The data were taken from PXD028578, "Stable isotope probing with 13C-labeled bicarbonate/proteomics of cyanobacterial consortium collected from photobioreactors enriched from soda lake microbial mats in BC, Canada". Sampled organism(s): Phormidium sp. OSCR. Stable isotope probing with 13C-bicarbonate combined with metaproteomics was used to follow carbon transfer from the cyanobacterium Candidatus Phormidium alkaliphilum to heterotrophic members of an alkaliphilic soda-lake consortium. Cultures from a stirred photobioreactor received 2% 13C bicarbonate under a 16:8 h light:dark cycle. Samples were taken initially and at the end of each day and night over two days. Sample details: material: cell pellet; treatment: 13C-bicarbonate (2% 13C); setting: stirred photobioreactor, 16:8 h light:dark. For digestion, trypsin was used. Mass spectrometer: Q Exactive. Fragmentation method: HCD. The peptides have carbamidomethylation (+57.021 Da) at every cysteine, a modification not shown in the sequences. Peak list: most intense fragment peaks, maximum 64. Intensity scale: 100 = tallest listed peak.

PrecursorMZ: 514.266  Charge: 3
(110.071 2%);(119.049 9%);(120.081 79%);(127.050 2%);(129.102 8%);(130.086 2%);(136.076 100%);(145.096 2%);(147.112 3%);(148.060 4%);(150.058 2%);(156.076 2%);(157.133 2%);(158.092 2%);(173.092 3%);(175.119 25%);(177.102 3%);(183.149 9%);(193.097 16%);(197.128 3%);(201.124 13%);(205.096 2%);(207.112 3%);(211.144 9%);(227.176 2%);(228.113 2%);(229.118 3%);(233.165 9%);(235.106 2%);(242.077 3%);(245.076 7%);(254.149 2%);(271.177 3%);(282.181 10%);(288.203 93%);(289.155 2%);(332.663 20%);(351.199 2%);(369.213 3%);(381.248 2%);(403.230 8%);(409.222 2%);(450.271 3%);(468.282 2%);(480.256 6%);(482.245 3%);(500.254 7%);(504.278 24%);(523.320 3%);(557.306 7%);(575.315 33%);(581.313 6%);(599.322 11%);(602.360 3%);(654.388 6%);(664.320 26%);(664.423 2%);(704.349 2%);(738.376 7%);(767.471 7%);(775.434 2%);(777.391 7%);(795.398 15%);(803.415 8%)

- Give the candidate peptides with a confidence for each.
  {"VPLASMFGYATDIR": "99%"}

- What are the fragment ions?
  imm. F: 120.08
imm. Y: 136.08
int. AT-CO: 145.10
y1-NH3: 158.09
int. AT: 173.09
y1: 175.12
int. FG-CO: 177.10
int. PL-CO: 183.15
b2: 197.13
int. DI-CO: 201.12
int. FG: 205.10
int. YA-CO: 207.11
int. PL: 211.14
int. DI: 229.12
int. YA: 235.11
y2-NH3: 271.18
int. PLA: 282.18
y2: 288.20
int. PLAS: 369.21
b4: 381.25
y3: 403.23
b5-H2O: 450.27
b5: 468.28
int. PLASM: 500.25
y4: 504.28
y5-H2O: 557.31
y5: 575.32
b6-H2O: 581.31
b6: 599.32
y12-NH3++: 664.32
y6: 738.38
y7-H2O: 777.39
y7: 795.40
b8: 803.42

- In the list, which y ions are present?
  y1, y2, y3, y4, y5, y6 and y7.

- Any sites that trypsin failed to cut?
  None.

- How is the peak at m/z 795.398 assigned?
  That peak, m/z 795.398, is y7: the last 7 residues (GYATDIR), charge 1+.